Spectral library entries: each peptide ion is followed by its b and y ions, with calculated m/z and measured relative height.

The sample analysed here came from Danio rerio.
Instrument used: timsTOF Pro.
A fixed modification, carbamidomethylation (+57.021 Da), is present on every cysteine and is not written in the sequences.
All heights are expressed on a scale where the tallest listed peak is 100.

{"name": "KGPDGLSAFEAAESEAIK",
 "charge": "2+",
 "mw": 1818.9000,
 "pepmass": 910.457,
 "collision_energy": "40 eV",
 "mzs": [260.1969, 331.2340, 398.2034, 460.2766, 547.3086, 568.3090, 676.3512, 726.3781, 818.4254, 873.4465, 947.4680, 1073.5262, 1144.5634, 1165.5735, 1252.6056, 1273.6060, 1422.7111],
 "intensities": [97, 51, 81, 37, 46, 73, 75, 100, 64, 43, 36, 18, 15, 13, 30, 55, 13],
 "ann": ["y(2)", "y(3)", "b(4)", "y(4)", "y(5)", "b(6)", "y(6)", "b(8)", "y(8)", "b(9)", "y(9)", "b(11)", "b(12)", "y(11)", "y(12)", "b(13)", "y(14)"]}

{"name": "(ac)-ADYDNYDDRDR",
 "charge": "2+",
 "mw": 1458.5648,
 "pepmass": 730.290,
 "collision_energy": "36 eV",
 "mzs": [229.0819, 290.1459, 392.1452, 446.2470, 507.1722, 561.2739, 621.2151, 676.3009, 784.2784, 839.3642, 899.3054, 953.4072, 1170.4335, 1285.4603, 1346.5244],
 "intensities": [31, 49, 59, 100, 75, 56, 30, 41, 35, 39, 32, 27, 8, 36, 24],
 "ann": ["b(2)", "y(2)", "b(3)", "y(3)", "b(4)", "y(4)", "b(5)", "y(5)", "b(6)", "y(6)", "b(7)", "y(7)", "b(9)", "b(10)", "y(10)"]}

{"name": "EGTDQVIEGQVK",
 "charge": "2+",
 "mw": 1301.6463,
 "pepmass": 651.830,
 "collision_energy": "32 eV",
 "mzs": [246.1812, 288.1190, 374.2398, 403.1460, 431.2613, 531.2045, 560.3038, 630.2729, 673.3879, 743.3570, 772.4564, 872.3996, 900.5149, 929.4211, 1015.5419, 1156.5481],
 "intensities": [21, 29, 44, 46, 96, 10, 100, 18, 62, 32, 41, 9, 19, 18, 8, 42],
 "ann": ["y(2)", "b(3)", "y(3)", "b(4)", "y(4)", "b(5)", "y(5)", "b(6)", "y(6)", "b(7)", "y(7)", "b(8)", "y(8)", "b(9)", "y(9)", "b(11)"]}

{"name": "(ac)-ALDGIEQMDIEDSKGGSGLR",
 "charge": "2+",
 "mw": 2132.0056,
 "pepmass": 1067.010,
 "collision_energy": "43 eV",
 "mzs": [227.1390, 342.1660, 345.2245, 399.1874, 432.2565, 489.2780, 512.2715, 546.2994, 641.3141, 674.3944, 761.4265, 769.3727, 876.4534, 900.4131, 1005.4960, 1015.4401, 1233.6069, 1364.6475],
 "intensities": [23, 40, 10, 72, 10, 61, 100, 59, 54, 56, 43, 44, 10, 54, 24, 10, 48, 12],
 "ann": ["b(2)", "b(3)", "y(3)", "b(4)", "y(4)", "y(5)", "b(5)", "y(6)", "b(6)", "y(7)", "y(8)", "b(7)", "y(9)", "b(8)", "y(10)", "b(9)", "y(12)", "y(13)"]}

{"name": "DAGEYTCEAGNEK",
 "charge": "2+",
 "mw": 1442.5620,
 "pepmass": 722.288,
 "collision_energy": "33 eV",
 "mzs": [276.1554, 373.1354, 390.1983, 518.2569, 536.1987, 647.2995, 797.2770, 807.3301, 908.3778, 926.3196, 1071.4412, 1257.5052],
 "intensities": [100, 49, 53, 30, 31, 16, 23, 34, 40, 20, 10, 7],
 "ann": ["y(2)", "b(4)", "y(3)", "y(5)", "b(5)", "y(6)", "b(7)", "y(7)", "y(8)", "b(8)", "y(9)", "y(11)"]}

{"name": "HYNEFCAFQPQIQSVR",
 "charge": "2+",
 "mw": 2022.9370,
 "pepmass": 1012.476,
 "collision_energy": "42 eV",
 "mzs": [301.1295, 415.1725, 489.2780, 544.2150, 602.3621, 691.2834, 827.4734, 851.3141, 922.3512, 955.5320, 1069.4197, 1102.6003, 1173.6375, 1197.4781, 1480.7366, 1609.7792],
 "intensities": [54, 47, 51, 56, 86, 100, 64, 79, 47, 54, 54, 49, 14, 16, 29, 14],
 "ann": ["b(2)", "b(3)", "y(4)", "b(4)", "y(5)", "b(5)", "y(7)", "b(6)", "b(7)", "y(8)", "b(8)", "y(9)", "y(10)", "b(9)", "y(12)", "y(13)"]}

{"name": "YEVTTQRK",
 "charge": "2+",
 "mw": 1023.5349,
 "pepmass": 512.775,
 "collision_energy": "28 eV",
 "mzs": [293.1132, 303.2139, 392.1816, 431.2725, 493.2293, 532.3202, 633.3679, 722.3356, 732.4363, 861.4789],
 "intensities": [14, 21, 8, 4, 12, 22, 100, 5, 97, 33],
 "ann": ["b(2)", "y(2)", "b(3)", "y(3)", "b(4)", "y(4)", "y(5)", "b(6)", "y(6)", "y(7)"]}

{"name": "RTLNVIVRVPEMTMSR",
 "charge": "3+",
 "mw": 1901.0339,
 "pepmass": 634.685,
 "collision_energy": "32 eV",
 "mzs": [243.1452, 349.2214, 426.1911, 476.8062, 485.2831, 494.2391, 526.3404, 584.3515, 603.3101, 625.2796, 639.3881, 659.8521, 697.4355, 704.9083, 709.3864, 754.3222, 755.4321, 766.4078, 796.5040, 851.3750, 873.4737],
 "intensities": [100, 27, 59, 54, 41, 46, 78, 48, 55, 43, 65, 53, 10, 23, 26, 35, 54, 29, 43, 51, 54],
 "ann": ["b(4)++", "b(6)++", "y(7)++", "b(8)++", "b(4)", "y(4)", "b(9)++", "b(5)", "y(10)++", "y(5)", "b(11)++", "y(11)++", "b(6)", "b(12)++", "y(12)++", "y(6)", "b(13)++", "y(13)++", "b(7)", "y(7)", "y(15)++"]}

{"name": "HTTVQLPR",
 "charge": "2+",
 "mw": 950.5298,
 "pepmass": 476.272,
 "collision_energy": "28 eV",
 "mzs": [239.1139, 272.1717, 385.2558, 439.2299, 513.3143, 567.2885, 612.3828, 680.3726, 713.4305, 777.4254, 814.4781],
 "intensities": [40, 40, 25, 19, 32, 10, 88, 13, 100, 8, 67],
 "ann": ["b(2)", "y(2)", "y(3)", "b(4)", "y(4)", "b(5)", "y(5)", "b(6)", "y(6)", "b(7)", "y(7)"]}

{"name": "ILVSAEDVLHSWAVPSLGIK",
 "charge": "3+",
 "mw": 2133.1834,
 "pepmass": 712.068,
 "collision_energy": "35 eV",
 "mzs": [317.2183, 326.2438, 413.2758, 430.3024, 484.3130, 517.3344, 597.8351, 613.3555, 614.3872, 654.3771, 675.8563, 703.9114, 713.4556, 761.4248, 784.4927, 825.9461, 827.4509, 861.4647, 904.9807, 940.5350, 954.5149, 970.5720, 1011.0569, 1057.6040, 1164.6259, 1194.6630, 1307.7471],
 "intensities": [42, 10, 68, 74, 26, 9, 8, 36, 18, 100, 43, 35, 8, 28, 9, 69, 8, 37, 72, 48, 64, 11, 40, 18, 29, 9, 8],
 "ann": ["y(3)", "b(3)", "b(4)", "y(4)", "b(5)", "y(5)", "y(11)++", "b(6)", "y(6)", "y(12)++", "b(12)++", "y(13)++", "y(7)", "y(14)++", "y(8)", "y(15)++", "b(8)", "y(16)++", "y(17)++", "b(9)", "y(18)++", "y(9)", "y(19)++", "y(10)", "b(11)", "y(11)", "y(12)"]}

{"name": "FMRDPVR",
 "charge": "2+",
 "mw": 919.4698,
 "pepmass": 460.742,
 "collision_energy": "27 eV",
 "mzs": [274.1874, 279.1162, 371.2401, 435.2173, 486.2671, 550.2442, 642.3682, 647.2970, 746.3654],
 "intensities": [8, 21, 96, 41, 9, 100, 27, 32, 22],
 "ann": ["y(2)", "b(2)", "y(3)", "b(3)", "y(4)", "b(4)", "y(5)", "b(5)", "b(6)"]}

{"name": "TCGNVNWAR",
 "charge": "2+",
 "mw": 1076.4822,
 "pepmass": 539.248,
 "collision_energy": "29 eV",
 "mzs": [246.1561, 262.0856, 319.1071, 432.2354, 433.1500, 532.2184, 546.2783, 645.3467, 646.2614, 759.3896, 816.4111, 976.4418],
 "intensities": [52, 100, 36, 87, 43, 32, 71, 84, 64, 27, 52, 75],
 "ann": ["y(2)", "b(2)", "b(3)", "y(3)", "b(4)", "b(5)", "y(4)", "y(5)", "b(6)", "y(6)", "y(7)", "y(8)"]}

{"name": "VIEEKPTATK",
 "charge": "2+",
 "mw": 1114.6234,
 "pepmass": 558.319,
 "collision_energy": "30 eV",
 "mzs": [342.2024, 471.2449, 517.2980, 599.3399, 645.3930, 774.4356, 868.4775, 903.4782, 1016.5623],
 "intensities": [93, 86, 70, 20, 100, 82, 20, 86, 27],
 "ann": ["b(3)", "b(4)", "y(5)", "b(5)", "y(6)", "y(7)", "b(8)", "y(8)", "y(9)"]}